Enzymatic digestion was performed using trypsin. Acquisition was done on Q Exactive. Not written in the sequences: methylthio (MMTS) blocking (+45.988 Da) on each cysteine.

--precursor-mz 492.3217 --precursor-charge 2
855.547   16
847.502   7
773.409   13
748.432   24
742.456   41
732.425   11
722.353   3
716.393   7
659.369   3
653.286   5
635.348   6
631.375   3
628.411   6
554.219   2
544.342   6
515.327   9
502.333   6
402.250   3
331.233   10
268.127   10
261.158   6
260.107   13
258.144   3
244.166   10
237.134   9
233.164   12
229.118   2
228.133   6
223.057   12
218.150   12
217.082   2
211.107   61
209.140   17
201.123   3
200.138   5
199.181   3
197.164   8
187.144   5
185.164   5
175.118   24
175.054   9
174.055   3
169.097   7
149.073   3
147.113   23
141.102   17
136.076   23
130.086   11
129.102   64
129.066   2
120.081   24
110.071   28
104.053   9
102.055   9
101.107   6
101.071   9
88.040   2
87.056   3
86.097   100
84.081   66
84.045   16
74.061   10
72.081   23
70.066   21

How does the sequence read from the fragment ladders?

The neutral mass is 982.629 Da for the 2+ precursor at m/z 492.3217.

Beginning at water plus a proton (19.018), read the y ions from the C-terminus:
y1 175.118: +156.100 = R
y3 402.250: +227.132 = a gap (could be A + R, or L/I + N, or Q + V, in either order)
y4 515.327: +113.077 = L/I
y5 628.411: +113.084 = L/I
y6 742.456: +114.045 = N
y7 855.547: +113.091 = L/I
MH+ exceeds the last y ion by 128.09, corresponding to K

That gives KLNLL<227.132>R; these steps do not settle the rest. I and L are not distinguished.

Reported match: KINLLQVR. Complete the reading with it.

QV weighs 227.127, for the gap of 227.132.
Its calculated mass is 982.629 Da, and the precursor gives 982.629.

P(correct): 99%
Peaks accounted for: imm. L/I (86.097) | imm. K-NH3 (84.081) | y6 (742.456) | y1 (175.118) | imm. V (72.081) | imm. Q-NH3 (84.045) | y7 (855.547) | imm. Q (101.071) | y4 (515.327) | y5 (628.411) | a1 (101.107) | imm. N (87.056) | y3 (402.250)